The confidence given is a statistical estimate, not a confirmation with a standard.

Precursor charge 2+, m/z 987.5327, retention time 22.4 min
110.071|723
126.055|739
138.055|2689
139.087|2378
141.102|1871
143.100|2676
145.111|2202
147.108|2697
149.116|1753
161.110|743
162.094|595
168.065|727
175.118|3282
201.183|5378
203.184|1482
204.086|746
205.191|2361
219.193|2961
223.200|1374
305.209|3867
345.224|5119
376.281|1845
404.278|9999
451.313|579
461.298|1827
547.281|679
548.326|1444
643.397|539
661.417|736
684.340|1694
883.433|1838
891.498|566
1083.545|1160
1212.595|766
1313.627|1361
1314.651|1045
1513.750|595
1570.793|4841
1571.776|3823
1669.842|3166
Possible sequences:
1. (itraq8)-VGSLTETVAQHSDAVR, probability 0.99
Molecular formula: C76[13C]7H140N25[15N]O29
Calculated monoisotopic mass: 1973.0485 Da
Precursor mass error: +1.2 ppm
Matched intensity: 51%
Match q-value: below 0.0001
Order not fixed by the main ion series: T7-V8, A9-Q10, S12-D13, A14-V15
What each peak is: 175.118 y1 | 345.224 y3 | 547.281 y5 | 684.340 y6 | 883.433 y8 | 1083.545 y10 | 1212.595 y11 | 1313.627 y12 | 1513.750 y14 | 1570.793 y15 | 404.278 b1 | 461.298 b2 | 548.326 b3 | 661.417 b4 | 891.498 b6 | 643.397 b4-H2O | 376.281 a1 | 110.071 imm. H | 305.209 tag ion

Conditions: The sample was prepared from Acanthochromis polyacanthus. Sample conditions: material: whole brain; time: juvenile, 5 weeks old; extract: protein, tryptic peptides, SCX fractionated; mixed channels: control and elevated CO2 (short-term, long-term, inter-generational) for sensitive and tolerant parental phenotypes. Proteins were subjected to digestion with trypsin. MS used: Q Exactive HF.